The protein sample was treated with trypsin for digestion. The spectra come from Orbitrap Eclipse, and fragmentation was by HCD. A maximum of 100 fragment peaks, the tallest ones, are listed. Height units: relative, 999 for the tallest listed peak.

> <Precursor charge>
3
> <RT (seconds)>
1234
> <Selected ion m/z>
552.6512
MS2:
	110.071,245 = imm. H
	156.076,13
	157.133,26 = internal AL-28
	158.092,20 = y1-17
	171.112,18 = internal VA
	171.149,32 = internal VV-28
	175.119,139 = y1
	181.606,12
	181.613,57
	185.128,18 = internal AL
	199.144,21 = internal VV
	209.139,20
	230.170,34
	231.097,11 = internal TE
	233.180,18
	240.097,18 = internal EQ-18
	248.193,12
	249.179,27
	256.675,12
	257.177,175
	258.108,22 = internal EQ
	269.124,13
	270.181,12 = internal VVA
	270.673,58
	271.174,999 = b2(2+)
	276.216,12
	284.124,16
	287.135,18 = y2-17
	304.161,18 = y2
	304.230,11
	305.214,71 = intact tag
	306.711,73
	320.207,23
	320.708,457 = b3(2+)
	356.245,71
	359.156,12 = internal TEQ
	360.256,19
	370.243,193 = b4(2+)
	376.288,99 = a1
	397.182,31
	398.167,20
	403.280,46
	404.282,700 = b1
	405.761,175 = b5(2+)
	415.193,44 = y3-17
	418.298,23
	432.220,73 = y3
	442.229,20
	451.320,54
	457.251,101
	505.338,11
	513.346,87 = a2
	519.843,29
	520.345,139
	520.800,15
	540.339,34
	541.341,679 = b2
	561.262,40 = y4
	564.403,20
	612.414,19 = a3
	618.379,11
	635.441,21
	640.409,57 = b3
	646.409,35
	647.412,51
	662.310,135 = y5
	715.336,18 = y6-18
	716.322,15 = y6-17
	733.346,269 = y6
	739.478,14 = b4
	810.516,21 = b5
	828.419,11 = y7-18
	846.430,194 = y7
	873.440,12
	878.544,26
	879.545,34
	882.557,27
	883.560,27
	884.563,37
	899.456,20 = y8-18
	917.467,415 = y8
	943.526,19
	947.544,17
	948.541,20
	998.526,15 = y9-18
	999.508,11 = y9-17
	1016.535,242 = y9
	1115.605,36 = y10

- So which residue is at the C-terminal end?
  Arginine, symbol R.

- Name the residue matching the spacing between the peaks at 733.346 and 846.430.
  The match is leucine or isoleucine (L/I): gap 113.084, residue mass 113.084.

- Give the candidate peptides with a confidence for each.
  (+304.21)-VHVVALATEQER (secure, 99%)

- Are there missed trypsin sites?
  No.